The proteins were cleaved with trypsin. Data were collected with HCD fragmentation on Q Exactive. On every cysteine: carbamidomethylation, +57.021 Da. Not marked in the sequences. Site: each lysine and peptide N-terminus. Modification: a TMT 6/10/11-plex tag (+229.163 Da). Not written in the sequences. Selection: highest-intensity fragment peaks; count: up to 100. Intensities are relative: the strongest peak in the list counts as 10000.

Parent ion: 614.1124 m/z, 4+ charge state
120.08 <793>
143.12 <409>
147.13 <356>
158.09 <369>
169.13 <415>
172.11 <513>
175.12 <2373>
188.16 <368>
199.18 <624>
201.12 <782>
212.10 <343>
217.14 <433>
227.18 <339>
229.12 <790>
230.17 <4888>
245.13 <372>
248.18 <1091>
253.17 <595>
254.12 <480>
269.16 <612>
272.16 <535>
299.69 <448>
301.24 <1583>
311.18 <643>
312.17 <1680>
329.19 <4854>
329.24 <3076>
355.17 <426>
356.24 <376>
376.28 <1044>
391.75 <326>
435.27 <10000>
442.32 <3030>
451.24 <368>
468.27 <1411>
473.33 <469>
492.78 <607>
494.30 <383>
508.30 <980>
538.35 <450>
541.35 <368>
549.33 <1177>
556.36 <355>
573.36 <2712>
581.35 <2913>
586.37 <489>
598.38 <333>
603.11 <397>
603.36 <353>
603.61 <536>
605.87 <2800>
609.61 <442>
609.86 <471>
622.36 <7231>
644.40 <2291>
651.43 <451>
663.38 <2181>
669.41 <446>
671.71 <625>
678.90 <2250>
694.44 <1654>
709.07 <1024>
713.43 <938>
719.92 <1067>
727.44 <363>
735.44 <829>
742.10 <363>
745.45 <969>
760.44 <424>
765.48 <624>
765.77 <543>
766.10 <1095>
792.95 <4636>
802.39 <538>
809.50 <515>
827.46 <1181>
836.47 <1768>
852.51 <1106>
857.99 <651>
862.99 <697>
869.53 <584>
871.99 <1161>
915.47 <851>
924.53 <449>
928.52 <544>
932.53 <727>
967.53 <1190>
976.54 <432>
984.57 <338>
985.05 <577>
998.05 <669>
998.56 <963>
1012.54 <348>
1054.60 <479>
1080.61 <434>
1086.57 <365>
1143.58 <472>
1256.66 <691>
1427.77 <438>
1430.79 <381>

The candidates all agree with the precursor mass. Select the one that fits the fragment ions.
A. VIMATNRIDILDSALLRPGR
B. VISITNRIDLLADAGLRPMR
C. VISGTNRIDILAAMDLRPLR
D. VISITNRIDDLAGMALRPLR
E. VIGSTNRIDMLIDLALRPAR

Answer: A

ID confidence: near certain
Identified fragments: {"175.12": "y1", "329.19": "y3", "598.38": "y5", "299.69": "y5²⁺", "356.24": "y6²⁺", "391.75": "y7²⁺", "869.53": "y8", "435.27": "y8²⁺", "984.57": "y9", "492.78": "y9²⁺", "549.33": "y10²⁺", "605.87": "y11²⁺", "663.38": "y12²⁺", "719.92": "y13²⁺", "329.24": "b1", "442.32": "b2", "573.36": "b3", "644.40": "b4", "745.45": "b5", "508.30": "b7²⁺", "622.36": "b9²⁺", "678.90": "b10²⁺", "735.44": "b11²⁺", "792.95": "b12²⁺", "836.47": "b13²⁺", "871.99": "b14²⁺", "928.52": "b15²⁺", "760.44": "b19³⁺", "158.09": "y1-NH3", "311.18": "y3-H2O", "312.17": "y3-NH3", "468.27": "y4-NH3", "581.35": "y5-NH3", "694.44": "y6-NH3", "765.48": "y7-NH3", "852.51": "y8-NH3", "967.53": "y9-NH3", "1080.61": "y10-NH3", "932.53": "y17-NH3²⁺", "998.05": "y18-NH3²⁺", "727.44": "b5-H2O", "998.56": "b7-NH3", "827.46": "b13-H2O²⁺", "862.99": "b14-H2O²⁺", "301.24": "a1", "609.61": "precursor-H2O⁴⁺", "609.86": "precursor-NH3⁴⁺", "199.18": "IL-CO internal", "201.12": "ID-CO internal", "217.14": "IM-CO internal", "227.18": "IL internal", "229.12": "ID internal", "245.13": "IM internal", "272.16": "SAL internal", "230.17": "whole tag"}